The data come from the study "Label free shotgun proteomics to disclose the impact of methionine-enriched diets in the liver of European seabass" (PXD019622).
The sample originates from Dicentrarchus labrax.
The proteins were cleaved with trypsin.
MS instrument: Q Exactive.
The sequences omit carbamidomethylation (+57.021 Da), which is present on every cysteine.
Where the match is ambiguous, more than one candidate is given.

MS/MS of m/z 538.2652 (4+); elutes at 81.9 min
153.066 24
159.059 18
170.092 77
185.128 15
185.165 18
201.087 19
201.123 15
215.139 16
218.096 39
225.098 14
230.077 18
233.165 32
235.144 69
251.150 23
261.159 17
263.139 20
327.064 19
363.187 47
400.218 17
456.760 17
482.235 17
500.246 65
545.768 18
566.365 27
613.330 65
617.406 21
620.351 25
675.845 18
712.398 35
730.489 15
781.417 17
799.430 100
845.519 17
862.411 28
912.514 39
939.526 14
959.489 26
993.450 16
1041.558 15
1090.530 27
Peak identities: 201.087 int. AE, 201.123 int. LS, 218.096 a(2), 225.098 int. HS, 251.150 int. LH, 363.187 y(3), 400.218 y(7)²⁺, 456.760 y(8)²⁺, 482.235 y(4)-H2O, 500.246 y(4), 613.330 y(5), 712.398 y(6), 781.417 y(14)²⁺, 799.430 y(7), 912.514 y(8), 1041.558 y(9)
Likeliest peptide: NMDDIKGTYAELSVLHSEK (prob. 90%)
PTMs: none; Theoretical neutral mass: 2149.0361 Da; Precursor mass error: -2.1 ppm; Bonds covered: 8 of 18; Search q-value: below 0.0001; Protein match: Hemoglobin, beta embryonic 1.3 (LOC127357134, A0A1L6V015); Order not shown by the fragments: N1-I5, K6-A10, S17-K19